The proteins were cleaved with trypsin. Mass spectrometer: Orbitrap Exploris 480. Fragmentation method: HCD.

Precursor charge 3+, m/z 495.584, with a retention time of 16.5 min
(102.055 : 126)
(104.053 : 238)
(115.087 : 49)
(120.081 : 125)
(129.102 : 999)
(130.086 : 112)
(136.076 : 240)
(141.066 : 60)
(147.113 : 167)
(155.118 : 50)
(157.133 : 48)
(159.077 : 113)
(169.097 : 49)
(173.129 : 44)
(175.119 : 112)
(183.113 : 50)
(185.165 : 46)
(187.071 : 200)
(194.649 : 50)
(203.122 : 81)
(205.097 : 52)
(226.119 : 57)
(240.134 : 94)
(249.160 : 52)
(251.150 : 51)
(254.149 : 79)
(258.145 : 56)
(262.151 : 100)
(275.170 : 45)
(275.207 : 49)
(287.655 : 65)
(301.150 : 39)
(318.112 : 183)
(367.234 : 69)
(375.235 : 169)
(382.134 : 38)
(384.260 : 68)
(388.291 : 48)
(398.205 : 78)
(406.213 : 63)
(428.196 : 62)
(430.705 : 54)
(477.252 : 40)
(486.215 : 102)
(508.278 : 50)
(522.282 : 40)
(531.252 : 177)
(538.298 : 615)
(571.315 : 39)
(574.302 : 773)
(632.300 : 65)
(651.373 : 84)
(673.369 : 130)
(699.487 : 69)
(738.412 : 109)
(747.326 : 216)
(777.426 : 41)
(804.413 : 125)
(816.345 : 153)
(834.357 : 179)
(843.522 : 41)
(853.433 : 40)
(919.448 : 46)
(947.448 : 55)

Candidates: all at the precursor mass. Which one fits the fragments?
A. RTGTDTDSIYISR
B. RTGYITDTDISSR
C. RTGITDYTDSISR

Answer: A
Matched b and y fragment ions: 11 for A, 2 for B and 3 for C.

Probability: 99%
Fragment ions:
| m/z | ion |
|---|---|
| 175.119 | y1 +R |
| 262.151 | y2 +S |
| 375.235 | y3 +I |
| 538.298 | y4 +Y |
| 738.412 | y6 +SI |
| 853.433 | y7 +D |
| 531.252 | b5 |
| 632.300 | b6 +T |
| 747.326 | b7 +D |
| 834.357 | b8 +S |
| 947.448 | b9 +I |
| 816.345 | b8-H2O |
| 919.448 | a9 |
| 136.076 | Imm-Y |